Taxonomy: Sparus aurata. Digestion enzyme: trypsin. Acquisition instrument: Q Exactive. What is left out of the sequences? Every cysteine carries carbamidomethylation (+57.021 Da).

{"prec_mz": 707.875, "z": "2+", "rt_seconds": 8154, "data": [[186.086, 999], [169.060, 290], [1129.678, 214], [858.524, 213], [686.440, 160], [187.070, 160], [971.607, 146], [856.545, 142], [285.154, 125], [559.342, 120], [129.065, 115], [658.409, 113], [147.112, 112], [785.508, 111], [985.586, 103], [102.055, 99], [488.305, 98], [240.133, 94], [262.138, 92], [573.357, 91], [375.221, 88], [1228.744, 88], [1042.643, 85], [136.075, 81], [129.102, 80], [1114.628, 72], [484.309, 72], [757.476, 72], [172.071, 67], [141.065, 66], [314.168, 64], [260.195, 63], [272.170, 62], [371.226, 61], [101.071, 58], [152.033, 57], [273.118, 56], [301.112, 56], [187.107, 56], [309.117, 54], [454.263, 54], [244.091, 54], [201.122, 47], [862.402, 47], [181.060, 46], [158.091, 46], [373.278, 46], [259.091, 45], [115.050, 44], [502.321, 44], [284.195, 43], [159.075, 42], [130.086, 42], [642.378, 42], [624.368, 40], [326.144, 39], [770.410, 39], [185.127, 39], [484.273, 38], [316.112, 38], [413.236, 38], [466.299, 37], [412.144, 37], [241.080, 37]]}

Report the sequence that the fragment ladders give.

In neutral form, the 2+ precursor at m/z 707.875 has a mass of 1413.735 Da.

y series, C-terminal residue first, counted from water plus a proton (19.018):
y1 147.112: +128.094 = K
y2 260.195: +113.083 = L/I
y3 373.278: +113.083 = L/I
y4 502.321: +129.043 = E
y5 573.357: +71.036 = A
y6 686.440: +113.083 = L/I
y7 785.508: +99.068 = V
y8 856.545: +71.037 = A
y9 985.586: +129.041 = E
y10 1114.628: +129.042 = E
Taking the last y ion from MH+ leaves 300.11 = a mass that would fit H + Y, or N + W

b fragments, read from the N-terminus, starting with one proton (1.007):
b? 115.050: +114.043 = tentatively N, or G + G
b? 172.071: +57.021 = G
b? 301.112: +129.041 = E

That gives <gap 114.043>GEEEAVLAELLK; these steps do not settle the rest. Read L as L or I.

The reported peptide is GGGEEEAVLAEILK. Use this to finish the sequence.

Gap 114.043 -> GG (114.043)
The whole peptide comes to 1413.735 Da, against 1413.735 measured.

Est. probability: 0.99
Peak annotations:
imm(E)	102.055
b2	115.050
y1-18	129.102
y1-17	130.086
y1	147.112
b3	172.071
internal GGE	244.091
y2	260.195
a4	273.118
internal AVL	284.195
b4	301.112
internal LAE	314.168
internal GEE	316.112
y3	373.278
b5-18	412.144
internal EAVL	413.236
y4-18	484.309
y4	502.321
y5	573.357
y6	686.440
y7	785.508
y8	856.545
y9	985.586
y10	1114.628
Likely also present: GQVSAITVVALLDK [z=2] - b2 186.086, y2 262.138, b3 285.154, y3 375.221, y4 488.305, y5 559.342, y6 658.409, y7 757.476, y8 858.524, y9 971.607, y10 1042.643, y11 1129.678, y12 1228.744